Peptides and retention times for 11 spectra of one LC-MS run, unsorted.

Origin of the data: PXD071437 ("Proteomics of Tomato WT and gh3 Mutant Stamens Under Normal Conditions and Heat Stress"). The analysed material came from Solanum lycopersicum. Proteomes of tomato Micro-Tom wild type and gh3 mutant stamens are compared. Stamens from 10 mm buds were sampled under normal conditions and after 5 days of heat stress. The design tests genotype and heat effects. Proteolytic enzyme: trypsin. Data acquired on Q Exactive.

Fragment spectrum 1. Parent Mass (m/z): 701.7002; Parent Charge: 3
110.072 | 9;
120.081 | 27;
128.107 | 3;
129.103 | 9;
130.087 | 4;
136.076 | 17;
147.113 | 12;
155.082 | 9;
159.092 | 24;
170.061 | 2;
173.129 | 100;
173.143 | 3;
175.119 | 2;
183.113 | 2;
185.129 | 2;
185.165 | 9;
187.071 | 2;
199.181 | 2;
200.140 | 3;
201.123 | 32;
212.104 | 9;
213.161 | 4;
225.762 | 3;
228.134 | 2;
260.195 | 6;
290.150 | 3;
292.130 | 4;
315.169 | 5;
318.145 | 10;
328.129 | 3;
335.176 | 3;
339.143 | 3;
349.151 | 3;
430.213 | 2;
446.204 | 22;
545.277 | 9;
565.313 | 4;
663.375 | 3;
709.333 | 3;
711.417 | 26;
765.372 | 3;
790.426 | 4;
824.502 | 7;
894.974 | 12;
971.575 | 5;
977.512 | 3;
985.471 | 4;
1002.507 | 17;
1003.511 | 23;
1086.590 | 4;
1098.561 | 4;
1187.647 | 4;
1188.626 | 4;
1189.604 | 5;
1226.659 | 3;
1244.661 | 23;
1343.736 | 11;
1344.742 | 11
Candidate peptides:
#1 SINPGYQVGTDFISNHLIK: confident
Marked peaks: 110.072 -> imm(H); 120.081 -> imm(F); 129.103 -> y1-H2O; 130.087 -> y1-NH3; 136.076 -> imm(Y); 147.113 -> y1; 155.082 -> int PG; 173.129 -> a2; 183.113 -> b2-H2O; 200.140 -> int IN-CO; 201.123 -> b2; 212.104 -> int NP; 228.134 -> int IN; 260.195 -> y2; 292.130 -> int YQ; 315.169 -> b3; 318.145 -> int PGY; 339.143 -> int SNH; 349.151 -> int GYQ; 446.204 -> int PGYQ; 545.277 -> int PGYQV; 663.375 -> y12-H2O++; 711.417 -> y6; 824.502 -> y7; 894.974 -> y16++; 971.575 -> y8; 1086.590 -> y9; 1187.647 -> y10; 1226.659 -> y11-H2O; 1244.661 -> y11; 1343.736 -> y12; 1344.742 -> y12 isotope
tR = 80.2 min

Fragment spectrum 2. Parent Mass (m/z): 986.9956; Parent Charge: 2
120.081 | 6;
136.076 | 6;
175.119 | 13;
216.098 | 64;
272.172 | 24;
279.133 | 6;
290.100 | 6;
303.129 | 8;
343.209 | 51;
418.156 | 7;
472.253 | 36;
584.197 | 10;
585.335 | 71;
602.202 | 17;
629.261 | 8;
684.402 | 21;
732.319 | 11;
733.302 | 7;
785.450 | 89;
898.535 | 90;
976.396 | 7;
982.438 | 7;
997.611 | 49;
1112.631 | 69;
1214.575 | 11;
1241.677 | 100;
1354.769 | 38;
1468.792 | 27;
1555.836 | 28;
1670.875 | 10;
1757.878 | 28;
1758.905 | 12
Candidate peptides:
#1 SQSDSNLEDVITVIEAPR: confident
Marked peaks: 175.119 -> y1; 216.098 -> b2; 272.172 -> y2; 290.100 -> int SDS; 303.129 -> b3; 343.209 -> y3; 418.156 -> b4; 472.253 -> y4; 585.335 -> y5; 602.202 -> b6-NH3; 684.402 -> y6; 732.319 -> b7; 785.450 -> y7; 898.535 -> y8; 976.396 -> b9; 997.611 -> y9; 1112.631 -> y10; 1241.677 -> y11; 1354.769 -> y12; 1468.792 -> y13; 1555.836 -> y14; 1670.875 -> y15; 1757.878 -> y16
tR = 88.0 min

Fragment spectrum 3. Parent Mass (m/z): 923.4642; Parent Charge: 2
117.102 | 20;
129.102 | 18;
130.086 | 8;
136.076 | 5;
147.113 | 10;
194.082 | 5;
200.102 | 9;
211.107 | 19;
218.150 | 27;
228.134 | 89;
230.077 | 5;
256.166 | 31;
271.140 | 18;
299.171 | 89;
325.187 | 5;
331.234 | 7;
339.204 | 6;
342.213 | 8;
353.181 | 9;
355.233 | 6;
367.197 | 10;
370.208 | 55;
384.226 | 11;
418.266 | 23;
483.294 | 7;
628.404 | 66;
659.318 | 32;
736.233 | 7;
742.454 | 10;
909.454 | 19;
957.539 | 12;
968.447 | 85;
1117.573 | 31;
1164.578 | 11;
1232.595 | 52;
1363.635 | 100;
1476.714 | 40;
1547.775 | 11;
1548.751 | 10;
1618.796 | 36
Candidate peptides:
#1 VQAAIMDC[Carbamidomethyl]SQNPLSIAK: confident
Marked peaks: 129.102 -> y1-H2O; 130.086 -> y1-NH3; 147.113 -> y1; 200.102 -> int QA; 211.107 -> b2-NH3; 218.150 -> y2; 228.134 -> b2; 256.166 -> int AAI; 271.140 -> int QAA; 299.171 -> b3; 325.187 -> int NPL; 331.234 -> y3; 342.213 -> a4; 353.181 -> b4-NH3; 370.208 -> b4; 384.226 -> int QAAI; 418.266 -> y4; 483.294 -> b5; 628.404 -> y6; 742.454 -> y7; 957.539 -> y9; 1117.573 -> y10; 1232.595 -> y11; 1363.635 -> y12; 1476.714 -> y13; 1618.796 -> y15
tR = 68.6 min

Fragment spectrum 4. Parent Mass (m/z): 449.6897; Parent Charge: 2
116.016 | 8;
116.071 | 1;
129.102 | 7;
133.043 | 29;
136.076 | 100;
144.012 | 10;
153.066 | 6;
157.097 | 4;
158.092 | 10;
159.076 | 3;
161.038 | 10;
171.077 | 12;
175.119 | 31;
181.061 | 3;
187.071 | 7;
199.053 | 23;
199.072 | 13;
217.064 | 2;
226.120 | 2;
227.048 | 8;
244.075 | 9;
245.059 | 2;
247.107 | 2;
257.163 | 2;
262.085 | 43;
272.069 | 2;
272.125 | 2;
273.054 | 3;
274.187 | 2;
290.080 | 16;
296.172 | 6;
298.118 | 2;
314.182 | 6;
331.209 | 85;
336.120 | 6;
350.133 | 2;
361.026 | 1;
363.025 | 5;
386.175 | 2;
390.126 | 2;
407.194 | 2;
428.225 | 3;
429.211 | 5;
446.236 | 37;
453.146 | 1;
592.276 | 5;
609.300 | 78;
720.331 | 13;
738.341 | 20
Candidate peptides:
#1 C[Carbamidomethyl]EYDGVR: confident
Marked peaks: 129.102 -> int GV-CO; 133.043 -> a1; 136.076 -> imm(Y); 157.097 -> int GV; 158.092 -> y1-NH3; 175.119 -> y1; 257.163 -> y2-NH3; 262.085 -> a2; 272.069 -> b2-H2O; 272.125 -> int DGV; 274.187 -> y2; 290.080 -> b2; 314.182 -> y3-NH3; 331.209 -> y3; 336.120 -> int YDG; 428.225 -> y4-H2O; 429.211 -> y4-NH3; 446.236 -> y4; 453.146 -> b3; 592.276 -> y5-NH3; 609.300 -> y5; 720.331 -> y6-H2O; 738.341 -> y6
tR = 26.2 min

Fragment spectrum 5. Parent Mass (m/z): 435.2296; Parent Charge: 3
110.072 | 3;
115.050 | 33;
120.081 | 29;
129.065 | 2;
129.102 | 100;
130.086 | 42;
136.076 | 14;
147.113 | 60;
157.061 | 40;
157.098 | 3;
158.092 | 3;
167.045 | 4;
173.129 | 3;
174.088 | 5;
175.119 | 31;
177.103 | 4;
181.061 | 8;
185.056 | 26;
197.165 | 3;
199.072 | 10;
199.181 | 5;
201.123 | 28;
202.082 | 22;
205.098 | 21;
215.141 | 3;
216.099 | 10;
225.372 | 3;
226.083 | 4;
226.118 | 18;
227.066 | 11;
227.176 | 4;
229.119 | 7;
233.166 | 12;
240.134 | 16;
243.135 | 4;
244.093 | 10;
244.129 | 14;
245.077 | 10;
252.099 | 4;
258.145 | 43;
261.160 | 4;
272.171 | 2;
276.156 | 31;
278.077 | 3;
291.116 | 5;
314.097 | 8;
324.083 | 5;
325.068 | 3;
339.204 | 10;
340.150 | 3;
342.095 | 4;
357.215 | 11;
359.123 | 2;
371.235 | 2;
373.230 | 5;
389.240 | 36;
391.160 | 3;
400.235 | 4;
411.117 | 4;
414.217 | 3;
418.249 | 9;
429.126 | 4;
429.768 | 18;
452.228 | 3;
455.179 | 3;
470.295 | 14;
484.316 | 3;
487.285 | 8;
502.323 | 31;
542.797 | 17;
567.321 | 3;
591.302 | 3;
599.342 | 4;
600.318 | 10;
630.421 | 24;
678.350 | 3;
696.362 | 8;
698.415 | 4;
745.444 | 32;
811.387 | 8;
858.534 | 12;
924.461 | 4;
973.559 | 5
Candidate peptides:
#1 SNEDLDKLLEK: confident
Marked peaks: 129.102 -> y1-H2O; 130.086 -> y1-NH3; 147.113 -> y1; 174.088 -> a2; 185.056 -> b2-NH3; 199.181 -> int LL-CO; 201.123 -> int DL-CO; 202.082 -> b2; 215.141 -> int LE-CO; 216.099 -> int NE-CO; 226.083 -> int NE-H2O; 227.066 -> int ED-H2O; 227.176 -> int LL; 229.119 -> int DL; 243.135 -> int LE; 244.093 -> int NE; 244.129 -> int DK; 245.077 -> int ED; 258.145 -> y2-H2O; 276.156 -> y2; 314.097 -> b3-NH3; 357.215 -> int LDK; 359.123 -> int NED; 371.235 -> y3-H2O; 373.230 -> y6++; 389.240 -> y3; 429.126 -> b4-NH3; 429.768 -> y7++; 470.295 -> int LDKL; 484.316 -> y4-H2O; 487.285 -> y8++; 502.323 -> y4; 542.797 -> y9-H2O++; 600.318 -> y10-NH3++; 630.421 -> y5; 745.444 -> y6; 858.534 -> y7; 973.559 -> y8
tR = 56.6 min

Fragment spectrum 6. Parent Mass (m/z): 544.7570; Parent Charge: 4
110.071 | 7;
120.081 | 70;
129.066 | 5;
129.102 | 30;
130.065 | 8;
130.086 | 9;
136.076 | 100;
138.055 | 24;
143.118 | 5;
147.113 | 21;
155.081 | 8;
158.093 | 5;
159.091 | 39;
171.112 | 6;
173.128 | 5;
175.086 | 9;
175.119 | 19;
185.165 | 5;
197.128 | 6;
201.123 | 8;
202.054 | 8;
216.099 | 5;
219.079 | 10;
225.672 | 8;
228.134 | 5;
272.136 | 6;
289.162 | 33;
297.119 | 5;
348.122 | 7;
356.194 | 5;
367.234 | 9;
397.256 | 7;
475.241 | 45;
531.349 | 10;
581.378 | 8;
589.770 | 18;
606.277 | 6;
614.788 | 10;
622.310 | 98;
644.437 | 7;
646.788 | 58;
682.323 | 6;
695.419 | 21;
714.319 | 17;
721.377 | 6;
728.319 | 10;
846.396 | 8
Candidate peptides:
#1 AM[Oxidation]EVTHHLGGENYVFWGGR: confident
Marked peaks: 110.071 -> imm(H); 120.081 -> imm(F); 136.076 -> imm(Y); 143.118 -> int LG-CO; 155.081 -> b2-CH4SO; 158.093 -> y1-NH3; 159.091 -> imm(W); 171.112 -> int LG; 173.128 -> int VT-CO; 175.119 -> y1; 201.123 -> int VT; 219.079 -> b2; 228.134 -> int LGG; 272.136 -> y3-NH3; 289.162 -> y3; 348.122 -> b3; 475.241 -> y4; 589.770 -> b11++; 622.310 -> y5; 646.788 -> b12++; 721.377 -> y6; 728.319 -> b13++
tR = 62.0 min

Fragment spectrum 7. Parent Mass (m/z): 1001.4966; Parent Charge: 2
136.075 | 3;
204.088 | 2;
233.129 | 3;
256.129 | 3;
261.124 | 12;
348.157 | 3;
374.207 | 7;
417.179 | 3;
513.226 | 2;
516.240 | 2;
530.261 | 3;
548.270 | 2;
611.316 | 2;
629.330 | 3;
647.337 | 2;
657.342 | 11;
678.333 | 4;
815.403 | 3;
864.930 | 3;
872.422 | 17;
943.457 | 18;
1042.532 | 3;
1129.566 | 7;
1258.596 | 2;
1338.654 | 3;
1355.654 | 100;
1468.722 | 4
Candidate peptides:
#1 VSSPYLPESVAGGTPAANER: confident
Marked peaks: 136.075 -> imm(Y); 233.129 -> int PY-CO; 256.129 -> b3-H2O; 261.124 -> int PY; 348.157 -> int SPY; 374.207 -> int PYL; 516.240 -> b5-H2O; 629.330 -> b6-H2O; 647.337 -> b6; 657.342 -> y6; 678.333 -> y14++; 815.403 -> y8; 864.930 -> y17++; 872.422 -> y9; 943.457 -> y10; 1042.532 -> y11; 1129.566 -> y12; 1258.596 -> y13; 1338.654 -> y14-NH3; 1355.654 -> y14; 1468.722 -> y15
tR = 59.5 min

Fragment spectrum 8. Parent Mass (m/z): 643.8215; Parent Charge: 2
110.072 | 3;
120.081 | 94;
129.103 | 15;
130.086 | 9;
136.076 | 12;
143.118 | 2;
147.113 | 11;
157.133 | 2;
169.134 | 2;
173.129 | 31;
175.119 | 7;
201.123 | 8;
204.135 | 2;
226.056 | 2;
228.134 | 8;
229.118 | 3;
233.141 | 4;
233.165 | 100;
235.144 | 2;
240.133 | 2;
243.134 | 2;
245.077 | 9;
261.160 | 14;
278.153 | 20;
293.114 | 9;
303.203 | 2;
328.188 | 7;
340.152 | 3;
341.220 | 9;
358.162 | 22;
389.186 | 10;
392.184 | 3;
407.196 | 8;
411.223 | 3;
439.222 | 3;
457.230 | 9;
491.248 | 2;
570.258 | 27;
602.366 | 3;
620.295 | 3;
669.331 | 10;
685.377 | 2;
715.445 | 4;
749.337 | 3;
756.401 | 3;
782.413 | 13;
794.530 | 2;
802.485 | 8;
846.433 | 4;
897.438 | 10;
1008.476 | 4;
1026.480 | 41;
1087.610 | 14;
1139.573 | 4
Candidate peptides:
#1 FIEDLVYEMK: confident
Marked peaks: 120.081 -> imm(F); 129.103 -> y1-H2O; 130.086 -> y1-NH3; 136.076 -> imm(Y); 147.113 -> y1; 201.123 -> int DL-CO; 229.118 -> int DL; 233.165 -> a2; 243.134 -> int IE; 245.077 -> int ED; 261.160 -> b2; 278.153 -> y2; 293.114 -> int YE; 328.188 -> int DLV; 340.152 -> int IED-H2O; 358.162 -> int IED; 389.186 -> y3-H2O; 392.184 -> int VYE; 407.196 -> y3; 457.230 -> int EDLV; 491.248 -> int DLVY; 570.258 -> y4; 669.331 -> y5; 782.413 -> y6; 897.438 -> y7; 1008.476 -> y8-H2O; 1026.480 -> y8; 1139.573 -> y9
tR = 79.4 min

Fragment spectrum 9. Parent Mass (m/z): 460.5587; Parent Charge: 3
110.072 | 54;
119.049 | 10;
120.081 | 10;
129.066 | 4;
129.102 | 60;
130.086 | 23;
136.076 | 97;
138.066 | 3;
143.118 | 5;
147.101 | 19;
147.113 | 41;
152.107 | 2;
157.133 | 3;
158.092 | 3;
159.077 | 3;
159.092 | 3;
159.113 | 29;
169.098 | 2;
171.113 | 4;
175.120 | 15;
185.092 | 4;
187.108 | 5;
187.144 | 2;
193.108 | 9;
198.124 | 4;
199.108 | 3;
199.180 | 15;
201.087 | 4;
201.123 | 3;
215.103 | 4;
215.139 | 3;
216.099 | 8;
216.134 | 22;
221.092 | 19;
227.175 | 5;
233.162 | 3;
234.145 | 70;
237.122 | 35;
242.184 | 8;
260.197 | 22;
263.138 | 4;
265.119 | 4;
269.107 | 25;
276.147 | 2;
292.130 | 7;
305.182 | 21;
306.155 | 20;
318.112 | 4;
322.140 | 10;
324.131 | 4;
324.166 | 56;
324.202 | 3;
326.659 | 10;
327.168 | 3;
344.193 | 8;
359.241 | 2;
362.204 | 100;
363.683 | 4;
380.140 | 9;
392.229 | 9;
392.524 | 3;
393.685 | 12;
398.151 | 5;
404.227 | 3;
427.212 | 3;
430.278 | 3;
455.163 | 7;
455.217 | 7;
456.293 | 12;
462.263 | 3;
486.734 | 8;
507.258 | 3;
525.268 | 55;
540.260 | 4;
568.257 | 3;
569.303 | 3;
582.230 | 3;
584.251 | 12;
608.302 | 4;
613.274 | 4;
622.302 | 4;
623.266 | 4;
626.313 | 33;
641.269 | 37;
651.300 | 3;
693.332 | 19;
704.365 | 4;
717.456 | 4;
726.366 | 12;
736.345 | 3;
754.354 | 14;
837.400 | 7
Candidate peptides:
#1 SVHMEGLTYGASK: confident
Marked peaks: 110.072 -> imm(H); 129.066 -> int GA; 129.102 -> y1-H2O; 130.086 -> y1-NH3; 136.076 -> imm(Y); 143.118 -> int GL-CO; 147.113 -> y1; 159.077 -> int AS; 159.113 -> a2; 169.098 -> b2-H2O; 171.113 -> int GL; 187.108 -> b2; 187.144 -> int LT-CO; 215.139 -> int LT; 216.099 -> int GAS; 216.134 -> y2-H2O; 221.092 -> int YG; 234.145 -> y2; 237.122 -> int TY-CO; 263.138 -> y5++; 265.119 -> int TY; 269.107 -> int HM; 292.130 -> int YGA; 305.182 -> y3; 306.155 -> b3-H2O; 318.112 -> int MEG; 322.140 -> int TYG; 324.166 -> b3; 344.193 -> y4-H2O; 362.204 -> y4; 380.140 -> int HME-H2O; 398.151 -> int HME; 507.258 -> y5-H2O; 525.268 -> y5; 584.251 -> b5; 608.302 -> y6-H2O; 613.274 -> a6; 623.266 -> b6-H2O; 626.313 -> y6; 641.269 -> b6; 736.345 -> b7-H2O; 754.354 -> b7; 837.400 -> b8-H2O
tR = 44.7 min

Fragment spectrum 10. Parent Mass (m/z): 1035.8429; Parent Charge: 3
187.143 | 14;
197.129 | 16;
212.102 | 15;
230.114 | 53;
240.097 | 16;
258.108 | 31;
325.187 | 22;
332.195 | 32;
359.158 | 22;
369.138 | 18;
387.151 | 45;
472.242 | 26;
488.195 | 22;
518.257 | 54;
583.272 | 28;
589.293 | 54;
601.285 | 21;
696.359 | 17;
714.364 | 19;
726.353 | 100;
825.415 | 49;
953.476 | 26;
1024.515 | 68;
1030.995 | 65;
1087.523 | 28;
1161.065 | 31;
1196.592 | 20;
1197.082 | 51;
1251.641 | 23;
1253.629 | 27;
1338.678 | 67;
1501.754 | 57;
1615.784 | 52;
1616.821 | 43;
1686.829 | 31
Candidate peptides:
#1 LTQEEIAFISESAANYSNLAQVHAGENAK: confident
Marked peaks: 187.143 -> a2; 197.129 -> b2-H2O; 212.102 -> int TQ-H2O; 230.114 -> int TQ; 240.097 -> int QE-H2O; 258.108 -> int QE; 325.187 -> b3-H2O; 332.195 -> y3; 359.158 -> int TQE; 387.151 -> int QEE; 472.242 -> b4; 488.195 -> int TQEE; 518.257 -> y5; 583.272 -> b5-H2O; 589.293 -> y6; 601.285 -> b5; 696.359 -> b6-H2O; 714.364 -> b6; 726.353 -> y7; 825.415 -> y8; 953.476 -> y9; 1024.515 -> y10; 1030.995 -> y20++; 1087.523 -> y21++; 1161.065 -> y22++; 1196.592 -> y23++; 1251.641 -> y12; 1338.678 -> y13; 1501.754 -> y14; 1615.784 -> y15; 1686.829 -> y16
tR = 88.9 min

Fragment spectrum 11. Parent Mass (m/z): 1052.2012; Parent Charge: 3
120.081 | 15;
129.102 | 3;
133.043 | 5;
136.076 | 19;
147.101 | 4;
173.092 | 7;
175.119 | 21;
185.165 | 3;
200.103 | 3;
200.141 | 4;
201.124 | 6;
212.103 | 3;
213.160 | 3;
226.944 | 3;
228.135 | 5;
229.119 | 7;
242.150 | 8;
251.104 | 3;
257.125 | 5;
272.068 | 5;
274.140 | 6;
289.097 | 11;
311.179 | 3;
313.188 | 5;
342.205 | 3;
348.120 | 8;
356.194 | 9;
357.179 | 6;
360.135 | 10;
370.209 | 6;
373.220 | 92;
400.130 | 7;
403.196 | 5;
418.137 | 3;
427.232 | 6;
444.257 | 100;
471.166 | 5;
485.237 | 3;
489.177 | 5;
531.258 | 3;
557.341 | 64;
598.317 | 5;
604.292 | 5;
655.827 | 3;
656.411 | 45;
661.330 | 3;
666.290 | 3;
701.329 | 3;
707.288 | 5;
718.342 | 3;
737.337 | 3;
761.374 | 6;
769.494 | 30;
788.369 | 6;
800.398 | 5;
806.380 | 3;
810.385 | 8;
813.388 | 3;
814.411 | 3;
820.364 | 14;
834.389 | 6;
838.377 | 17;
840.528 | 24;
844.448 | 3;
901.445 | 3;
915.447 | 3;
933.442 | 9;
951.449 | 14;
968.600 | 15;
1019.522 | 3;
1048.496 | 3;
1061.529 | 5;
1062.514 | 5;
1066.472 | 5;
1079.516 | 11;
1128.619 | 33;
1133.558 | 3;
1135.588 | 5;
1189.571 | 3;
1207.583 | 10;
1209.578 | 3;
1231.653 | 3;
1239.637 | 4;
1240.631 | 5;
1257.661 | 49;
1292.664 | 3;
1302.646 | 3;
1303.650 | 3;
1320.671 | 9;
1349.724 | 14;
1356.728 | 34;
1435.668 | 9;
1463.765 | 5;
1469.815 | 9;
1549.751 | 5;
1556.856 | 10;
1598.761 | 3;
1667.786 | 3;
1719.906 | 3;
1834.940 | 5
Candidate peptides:
#1 TATFC[Carbamidomethyl]SGILQQLDYSLVEC[Carbamidomethyl]QALVLAPTR: confident
Marked peaks: 120.081 -> imm(F); 133.043 -> imm(C(cam)); 136.076 -> imm(Y); 173.092 -> b2; 175.119 -> y1; 185.165 -> int LV-CO; 200.103 -> int QA; 201.124 -> int SL; 213.160 -> int LV; 229.119 -> int LD; 242.150 -> int LQ; 251.104 -> int YS; 257.125 -> int QQ; 274.140 -> b3; 289.097 -> int C[Carbamidomethyl]Q; 313.188 -> int QAL; 342.205 -> int LVE; 356.194 -> y3-NH3; 357.179 -> int QLD; 360.135 -> int C[Carbamidomethyl]QA; 370.209 -> int LQQ; 373.220 -> y3; 400.130 -> int EC[Carbamidomethyl]Q-H2O; 403.196 -> b4-H2O; 418.137 -> int EC[Carbamidomethyl]Q; 427.232 -> y4-NH3; 444.257 -> y4; 485.237 -> int QQLD; 489.177 -> int EC[Carbamidomethyl]QA; 557.341 -> y5; 656.411 -> y6; 707.288 -> b7-H2O; 769.494 -> y7; 810.385 -> a8; 820.364 -> b8-H2O; 838.377 -> b8; 840.528 -> y8; 933.442 -> b9-H2O; 968.600 -> y9; 1079.516 -> b10; 1128.619 -> y10; 1189.571 -> b11-H2O; 1207.583 -> b11; 1239.637 -> y11-H2O; 1240.631 -> y11-NH3; 1257.661 -> y11; 1292.664 -> a12; 1302.646 -> b12-H2O; 1303.650 -> b12-NH3; 1320.671 -> b12; 1356.728 -> y12; 1469.815 -> y13; 1556.856 -> y14; 1598.761 -> b14; 1667.786 -> b15-H2O; 1719.906 -> y15; 1834.940 -> y16
tR = 113.3 min